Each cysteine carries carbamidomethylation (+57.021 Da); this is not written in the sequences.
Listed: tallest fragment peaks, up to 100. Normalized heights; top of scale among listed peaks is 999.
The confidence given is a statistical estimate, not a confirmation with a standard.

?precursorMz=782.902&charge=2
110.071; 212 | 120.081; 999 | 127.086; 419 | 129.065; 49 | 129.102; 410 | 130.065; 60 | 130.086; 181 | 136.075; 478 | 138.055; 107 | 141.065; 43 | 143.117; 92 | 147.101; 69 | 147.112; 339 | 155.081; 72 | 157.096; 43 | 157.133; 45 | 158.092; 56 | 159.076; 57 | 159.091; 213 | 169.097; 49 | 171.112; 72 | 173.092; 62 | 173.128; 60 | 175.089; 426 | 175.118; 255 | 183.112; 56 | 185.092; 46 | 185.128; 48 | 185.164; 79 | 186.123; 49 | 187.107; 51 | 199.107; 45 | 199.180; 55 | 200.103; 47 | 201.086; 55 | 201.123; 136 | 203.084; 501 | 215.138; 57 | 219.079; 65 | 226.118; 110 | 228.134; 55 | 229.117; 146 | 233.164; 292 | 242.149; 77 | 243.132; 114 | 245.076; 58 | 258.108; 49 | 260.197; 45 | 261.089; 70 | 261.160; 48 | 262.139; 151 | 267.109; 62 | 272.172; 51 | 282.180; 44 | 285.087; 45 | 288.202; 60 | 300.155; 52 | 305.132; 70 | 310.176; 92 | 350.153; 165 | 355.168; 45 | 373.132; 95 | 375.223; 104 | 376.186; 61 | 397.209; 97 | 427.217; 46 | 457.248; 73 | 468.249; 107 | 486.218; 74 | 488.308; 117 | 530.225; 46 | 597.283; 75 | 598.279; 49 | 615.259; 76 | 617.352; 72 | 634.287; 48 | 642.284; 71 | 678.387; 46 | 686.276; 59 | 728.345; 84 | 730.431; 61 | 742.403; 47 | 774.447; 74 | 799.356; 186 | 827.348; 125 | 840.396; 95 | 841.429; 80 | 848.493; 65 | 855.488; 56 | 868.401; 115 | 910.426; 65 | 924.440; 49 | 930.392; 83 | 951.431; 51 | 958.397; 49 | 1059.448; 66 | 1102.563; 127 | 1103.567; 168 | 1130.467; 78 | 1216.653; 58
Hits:
1. AMFIDEQLELLDK	near certain, 99%
Modifications: none | Elemental formula: C70H113N15O23S | Explained intensity: 36% | Backbone bonds with an ion: 9 of 12 | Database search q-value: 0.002 | Observed mass: 1563.789 Da | Order not fixed by the main ion series: A1-M2, D5-Q7
Fragment assignments: 120.081 -> immonium F, 129.102 -> y1-H2O, 130.086 -> y1-NH3, 147.112 -> y1, 175.089 -> a2, 203.084 -> b2, 262.139 -> y2, 350.153 -> b3, 373.132 -> int DEQ, 375.223 -> y3, 376.186 -> int FID, 486.218 -> int IDEQ, 488.308 -> y4, 617.352 -> y5, 730.431 -> y6, 1102.563 -> y9, 1103.567 -> y9 iso1

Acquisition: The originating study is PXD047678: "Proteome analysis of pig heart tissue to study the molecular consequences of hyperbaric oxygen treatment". Sample from Sus scrofa domesticus. Sample conditions: material: heart tissue (left ventricle); treatment: control (normobaric ventilation); extract: Triton X-100 insoluble pellet (myofilaments). The protein sample was treated with trypsin for digestion. These are HCD spectra acquired on Q Exactive.